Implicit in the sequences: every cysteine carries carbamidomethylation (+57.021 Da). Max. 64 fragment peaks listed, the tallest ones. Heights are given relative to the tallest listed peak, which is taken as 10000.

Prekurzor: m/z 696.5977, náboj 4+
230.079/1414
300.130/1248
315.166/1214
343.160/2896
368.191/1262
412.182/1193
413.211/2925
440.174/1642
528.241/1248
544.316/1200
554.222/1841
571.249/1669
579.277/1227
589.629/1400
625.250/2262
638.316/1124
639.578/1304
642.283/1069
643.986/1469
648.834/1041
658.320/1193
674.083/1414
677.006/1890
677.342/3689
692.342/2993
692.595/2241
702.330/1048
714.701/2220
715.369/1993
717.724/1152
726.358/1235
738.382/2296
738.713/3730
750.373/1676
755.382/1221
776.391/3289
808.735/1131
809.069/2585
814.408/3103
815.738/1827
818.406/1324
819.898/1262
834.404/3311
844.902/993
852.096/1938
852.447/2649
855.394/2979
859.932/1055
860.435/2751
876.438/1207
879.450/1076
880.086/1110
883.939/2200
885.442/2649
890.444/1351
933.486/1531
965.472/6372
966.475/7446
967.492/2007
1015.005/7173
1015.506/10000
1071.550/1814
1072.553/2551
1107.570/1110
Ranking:
* GGDLNNAIVYVDKEISESTM[Oxidation]ENLKK, 0.99
Modified residues: oxidation on M20 | Chemical formula: C118H195N31O44S | Calculated monoisotopic mass: 2782.3695 Da | Mass error: -2.8 ppm | Explained intensity: 64% | Cleavages seen: 12 of 24 | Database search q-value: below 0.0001 | Source protein: Multifunctional fusion protein (lpxC, A0AAC9D2R4) | Residues whose order the peaks leave open: D12-E17, T19-K25
Labelled peaks: 230.079 [b3], 300.130 [int NNA], 315.166 [a4], 343.160 [b4], 413.211 [int LNNA], 440.174 [b5-NH3], 554.222 [b6-NH3], 571.249 [b6], 589.629 [y15 3+], 625.250 [b7-NH3], 642.283 [b7], 643.986 [y16 3+], 677.006 [y17 3+], 677.342 [y17 3+ M+1], 692.342 [parent-NH3 4+], 692.595 [parent-NH3 4+ M+1], 714.701 [y18 3+], 738.382 [y19 3+], 738.713 [y19 3+ M+1], 776.391 [y20 3+], 814.408 [y21 3+], 834.404 [y14 2+], 852.096 [y22 3+], 879.450 [y7], 883.939 [y15 2+], 890.444 [y23 3+], 965.472 [y16 2+], 966.475 [y8], 1015.005 [y17 2+], 1015.506 [y17 2+ M+1], 1071.550 [y18 2+]

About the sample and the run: The biological source of the sample is Flavobacterium sp. F52. Conditions of this sample: strain: DSM2064 (UW101); material: whole cells; medium: minimal A medium with glucose. Proteins were subjected to digestion with trypsin. Tandem mass spectra were obtained on Orbitrap Fusion.